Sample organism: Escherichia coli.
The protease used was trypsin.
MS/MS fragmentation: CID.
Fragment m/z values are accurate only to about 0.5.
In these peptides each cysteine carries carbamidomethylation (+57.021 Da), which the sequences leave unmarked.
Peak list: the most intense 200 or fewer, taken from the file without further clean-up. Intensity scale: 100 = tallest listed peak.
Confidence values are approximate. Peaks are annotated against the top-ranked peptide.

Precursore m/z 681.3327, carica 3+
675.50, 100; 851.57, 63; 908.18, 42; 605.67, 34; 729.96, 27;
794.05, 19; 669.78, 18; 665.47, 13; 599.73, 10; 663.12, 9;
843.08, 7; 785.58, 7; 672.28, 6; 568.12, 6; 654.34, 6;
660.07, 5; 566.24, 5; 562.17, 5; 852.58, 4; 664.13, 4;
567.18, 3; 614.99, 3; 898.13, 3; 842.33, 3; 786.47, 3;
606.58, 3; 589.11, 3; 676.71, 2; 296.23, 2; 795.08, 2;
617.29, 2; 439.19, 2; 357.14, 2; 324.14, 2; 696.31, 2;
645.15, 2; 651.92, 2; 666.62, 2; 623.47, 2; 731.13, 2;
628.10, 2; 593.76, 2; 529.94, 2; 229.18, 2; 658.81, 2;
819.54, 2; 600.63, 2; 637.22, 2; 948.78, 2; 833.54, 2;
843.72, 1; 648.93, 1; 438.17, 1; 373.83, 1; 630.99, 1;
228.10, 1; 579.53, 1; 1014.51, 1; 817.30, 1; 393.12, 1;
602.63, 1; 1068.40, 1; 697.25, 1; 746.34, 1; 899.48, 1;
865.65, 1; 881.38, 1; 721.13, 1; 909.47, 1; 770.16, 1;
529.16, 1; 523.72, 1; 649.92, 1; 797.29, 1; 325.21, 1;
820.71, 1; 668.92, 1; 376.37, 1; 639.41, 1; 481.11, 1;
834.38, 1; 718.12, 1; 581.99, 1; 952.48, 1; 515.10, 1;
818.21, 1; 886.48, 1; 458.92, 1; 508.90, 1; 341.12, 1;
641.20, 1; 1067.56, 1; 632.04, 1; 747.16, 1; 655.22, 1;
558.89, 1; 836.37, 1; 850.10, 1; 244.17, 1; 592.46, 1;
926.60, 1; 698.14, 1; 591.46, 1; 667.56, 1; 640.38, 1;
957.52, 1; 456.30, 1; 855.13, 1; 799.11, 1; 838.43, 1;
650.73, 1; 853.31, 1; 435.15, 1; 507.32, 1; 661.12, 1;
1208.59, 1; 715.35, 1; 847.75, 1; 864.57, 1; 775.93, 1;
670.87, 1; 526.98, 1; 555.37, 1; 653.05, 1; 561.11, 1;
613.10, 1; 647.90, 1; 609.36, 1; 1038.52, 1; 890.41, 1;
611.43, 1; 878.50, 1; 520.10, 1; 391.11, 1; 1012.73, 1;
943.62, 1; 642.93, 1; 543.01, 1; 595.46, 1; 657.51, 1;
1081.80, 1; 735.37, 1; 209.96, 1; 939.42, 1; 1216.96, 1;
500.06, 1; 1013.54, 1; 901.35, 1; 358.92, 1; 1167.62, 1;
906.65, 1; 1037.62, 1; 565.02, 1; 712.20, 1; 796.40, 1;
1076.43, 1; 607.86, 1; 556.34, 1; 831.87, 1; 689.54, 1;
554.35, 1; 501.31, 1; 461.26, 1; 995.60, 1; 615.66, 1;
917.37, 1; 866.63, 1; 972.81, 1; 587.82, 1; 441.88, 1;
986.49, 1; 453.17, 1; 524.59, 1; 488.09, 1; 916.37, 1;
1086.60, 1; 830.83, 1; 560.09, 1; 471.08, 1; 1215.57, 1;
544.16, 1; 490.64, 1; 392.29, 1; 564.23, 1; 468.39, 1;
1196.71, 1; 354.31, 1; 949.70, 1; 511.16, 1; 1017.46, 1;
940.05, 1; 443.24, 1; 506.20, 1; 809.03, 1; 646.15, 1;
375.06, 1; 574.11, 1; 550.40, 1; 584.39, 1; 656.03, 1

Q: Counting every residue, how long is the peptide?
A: The peptide is 18 residues long.

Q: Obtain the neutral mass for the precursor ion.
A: (m/z − 1.00728) × 3 = 2040.976 Da.

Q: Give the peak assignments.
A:
ion	m/z
y5	617.29
y11++	614.99
y12++	665.47
y13++	729.96
y14++	794.05
y15+++	568.12
y16++	908.18
y16+++	605.67
y16-H2O+++	599.73
b4-NH3	439.19
b5-H2O	566.24
b6-NH3	696.31
y15++ or b15++	851.57
precursor-H2O+++	675.50
b6-NH3 M+1	697.25

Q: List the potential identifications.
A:
- QVIDQETAQLVAEEM[Oxidation]GHK (prob. 99%)

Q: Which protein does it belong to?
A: Translation initiation factor IF-2 (infB, P0A706), residues 347 to 364.

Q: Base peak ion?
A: The ion at m/z 675.50 is precursor-H2O+++, corresponding to the whole peptide after loss of water.

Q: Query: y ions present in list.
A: y5, y11, y12, y13, y14, y15 and y16.